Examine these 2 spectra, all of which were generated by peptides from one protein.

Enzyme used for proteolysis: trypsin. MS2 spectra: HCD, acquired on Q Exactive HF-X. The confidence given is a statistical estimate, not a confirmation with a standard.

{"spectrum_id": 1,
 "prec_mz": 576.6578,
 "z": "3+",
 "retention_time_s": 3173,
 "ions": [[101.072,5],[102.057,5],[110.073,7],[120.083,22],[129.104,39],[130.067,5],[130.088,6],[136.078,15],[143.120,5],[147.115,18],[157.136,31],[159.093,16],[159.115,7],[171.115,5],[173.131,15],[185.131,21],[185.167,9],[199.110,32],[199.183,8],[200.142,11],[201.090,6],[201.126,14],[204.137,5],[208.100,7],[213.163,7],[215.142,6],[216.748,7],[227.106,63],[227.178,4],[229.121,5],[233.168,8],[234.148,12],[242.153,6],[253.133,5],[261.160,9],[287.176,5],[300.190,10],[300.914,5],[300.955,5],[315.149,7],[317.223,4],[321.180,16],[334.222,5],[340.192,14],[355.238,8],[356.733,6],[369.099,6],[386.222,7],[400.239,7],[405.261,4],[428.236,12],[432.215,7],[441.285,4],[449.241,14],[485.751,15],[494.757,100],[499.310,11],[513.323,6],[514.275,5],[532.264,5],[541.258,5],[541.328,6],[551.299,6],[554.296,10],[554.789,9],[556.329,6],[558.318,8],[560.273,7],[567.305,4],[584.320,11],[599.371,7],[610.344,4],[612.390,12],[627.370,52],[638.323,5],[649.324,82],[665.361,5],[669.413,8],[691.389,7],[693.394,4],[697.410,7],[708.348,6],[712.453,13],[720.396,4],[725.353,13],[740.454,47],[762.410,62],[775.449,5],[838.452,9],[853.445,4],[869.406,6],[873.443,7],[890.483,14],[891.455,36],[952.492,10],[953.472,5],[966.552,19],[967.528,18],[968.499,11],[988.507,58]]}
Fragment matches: 147.115 -> y1 | 234.148 -> y2 | 321.180 -> y3 | 449.241 -> y4 | 649.324 -> y6 | 762.410 -> y7 | 891.455 -> y8 | 988.507 -> y9 | 494.757 -> y9++ | 551.299 -> y10++ | 200.142 -> b2 | 386.222 -> b3 | 627.370 -> b6 | 740.454 -> b7 | 966.552 -> b9 | 129.104 -> y1-H2O | 130.088 -> y1-NH3 | 432.215 -> y4-NH3 | 560.273 -> y5-H2O | 873.443 -> y8-H2O | 485.751 -> y9-H2O++ | 610.344 -> b6-NH3 | 599.371 -> a6 | 143.120 -> int(GL-CO) | 157.136 -> int(IA-CO) | 171.115 -> int(GL) | 185.131 -> int(IA) | 199.110 -> int(PE-CO) | 199.183 -> int(LL-CO) | 201.090 -> int(AE) | 227.106 -> int(PE) | 227.178 -> int(LL) | 242.153 -> int(AGL) | 315.149 -> int(WAG) | 340.192 -> int(LPE) | 355.238 -> int(AGLL) | 428.236 -> int(WAGL) | 101.072 -> immonium Q | 102.057 -> immonium E | 159.093 -> immonium W
Leading candidate: AKWAGLLPEIAEQSSK
Probability correct: 0.99
Runners-up: n/a

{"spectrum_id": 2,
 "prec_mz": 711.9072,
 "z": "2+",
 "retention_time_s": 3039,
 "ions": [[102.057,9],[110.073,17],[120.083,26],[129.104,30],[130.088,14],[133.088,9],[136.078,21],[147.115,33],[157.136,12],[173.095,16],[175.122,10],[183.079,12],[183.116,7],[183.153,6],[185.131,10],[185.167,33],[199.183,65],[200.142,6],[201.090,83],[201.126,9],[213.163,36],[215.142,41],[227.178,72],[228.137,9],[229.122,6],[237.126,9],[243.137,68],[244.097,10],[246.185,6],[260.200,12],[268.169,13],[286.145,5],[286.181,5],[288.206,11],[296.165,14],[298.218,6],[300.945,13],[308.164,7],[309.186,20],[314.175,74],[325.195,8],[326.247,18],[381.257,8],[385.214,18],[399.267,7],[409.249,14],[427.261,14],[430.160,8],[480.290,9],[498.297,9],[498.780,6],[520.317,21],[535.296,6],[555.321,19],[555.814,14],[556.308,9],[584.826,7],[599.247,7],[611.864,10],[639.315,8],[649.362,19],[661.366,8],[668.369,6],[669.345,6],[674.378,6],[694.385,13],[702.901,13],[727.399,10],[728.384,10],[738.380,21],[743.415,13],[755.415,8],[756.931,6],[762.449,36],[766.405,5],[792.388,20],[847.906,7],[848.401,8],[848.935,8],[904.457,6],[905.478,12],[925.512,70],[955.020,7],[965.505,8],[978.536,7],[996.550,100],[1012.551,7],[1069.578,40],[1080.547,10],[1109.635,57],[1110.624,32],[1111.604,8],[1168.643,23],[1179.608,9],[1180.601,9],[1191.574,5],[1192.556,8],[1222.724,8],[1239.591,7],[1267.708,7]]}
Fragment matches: 147.115 -> y1 | 520.317 -> y5 | 649.362 -> y6 | 762.449 -> y7 | 925.512 -> y8 | 996.550 -> y9 | 498.780 -> y9++ | 1109.635 -> y10 | 555.321 -> y10++ | 1222.724 -> y11 | 611.864 -> y11++ | 201.090 -> b2 | 314.175 -> b3 | 427.261 -> b4 | 498.297 -> b5 | 661.366 -> b6 | 129.104 -> y1-H2O | 130.088 -> y1-NH3 | 978.536 -> y9-H2O | 183.079 -> b2-H2O | 296.165 -> b3-H2O | 409.249 -> b4-H2O | 480.290 -> b5-H2O | 102.057 -> a1 | 173.095 -> a2 | 286.181 -> a3 | 399.267 -> a4 | 702.901 -> parent-H2O++ | 157.136 -> int(AI-CO) | 185.131 -> int(AI) | 199.183 -> int(II-CO) | 215.142 -> int(LE-CO) | 227.178 -> int(II) | 243.137 -> int(LE) | 298.218 -> int(AII) | 136.078 -> immonium Y
Leading candidate: EAIIAYLEGSTKK
Probability correct: 0.99
Runners-up: n/a

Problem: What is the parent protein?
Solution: Ribonuclease R (rnr, A0AAW9JXW4, Carnobacterium maltaromaticum).

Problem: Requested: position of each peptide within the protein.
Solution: EAIIAYLEGSTKK (9-21), AKWAGLLPEIAEQSSK (599-614).

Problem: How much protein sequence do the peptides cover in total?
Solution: That is 29 of 807 residues, so 4%.